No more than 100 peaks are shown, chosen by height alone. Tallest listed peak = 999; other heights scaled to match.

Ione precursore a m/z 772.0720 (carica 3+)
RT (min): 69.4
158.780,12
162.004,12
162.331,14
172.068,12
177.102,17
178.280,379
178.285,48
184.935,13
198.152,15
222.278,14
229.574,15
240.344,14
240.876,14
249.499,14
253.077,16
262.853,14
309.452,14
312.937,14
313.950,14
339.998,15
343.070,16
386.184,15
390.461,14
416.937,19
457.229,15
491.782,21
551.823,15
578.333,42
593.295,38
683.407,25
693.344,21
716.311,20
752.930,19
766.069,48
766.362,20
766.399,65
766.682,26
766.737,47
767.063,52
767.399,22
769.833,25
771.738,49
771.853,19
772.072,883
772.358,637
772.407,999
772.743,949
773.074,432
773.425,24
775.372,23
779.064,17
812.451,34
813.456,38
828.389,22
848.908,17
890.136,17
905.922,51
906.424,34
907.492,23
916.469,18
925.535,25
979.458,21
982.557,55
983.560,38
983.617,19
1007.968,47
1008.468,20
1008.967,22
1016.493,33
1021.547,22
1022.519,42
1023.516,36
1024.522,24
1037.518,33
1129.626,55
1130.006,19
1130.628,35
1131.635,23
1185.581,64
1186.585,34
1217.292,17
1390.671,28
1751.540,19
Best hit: KLNLVDELGFYDDTITAMKK - 0.90
Monoisotopic mass: 2313.1926 Da
Error: +0.7 ppm
Intensity explained: 64%
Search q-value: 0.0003
Protein: Putative signal peptide peptidase SppA (sppA, O34525)
Position in protein: 258-277
Protein's organism: Bacillus subtilis
Measured neutral mass: 2313.194 Da
Residues whose order the peaks leave open: K1-D6, D13-I15, T16-K20
What each peak is: 457.23 int(LVDE), 491.78 b9++, 578.33 y5+, 593.30 y10++, 683.41 b6+, 766.07 prec-H2O+++, 766.40 prec-H2O+++ iso1, 766.74 prec-H2O+++ iso2, 772.07 prec+++, 772.41 prec+++ iso1, 772.74 prec+++ iso2, 773.07 prec+++ iso3, 812.45 b7+, 907.49 y8+, 925.54 b8+, 982.56 b9+, 983.56 b9+ iso1, 1022.52 y9+, 1023.52 y9+ iso1, 1024.52 y9+ iso2, 1129.63 b10+, 1130.63 b10+ iso1, 1131.64 b10+ iso2, 1185.58 y10+, 1186.59 y10+ iso1

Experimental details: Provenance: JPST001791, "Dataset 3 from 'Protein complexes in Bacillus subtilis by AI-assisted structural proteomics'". Source organism: Bacillus subtilis subsp. subtilis str. 168. The sample: strain: 168; material: cells, soluble proteome; treatment: in-cell crosslinking with DSSO; extract: crosslinked peptides enriched by cation exchange and size exclusion chromatography. Protease: trypsin. Data acquired on Orbitrap Fusion Lumos.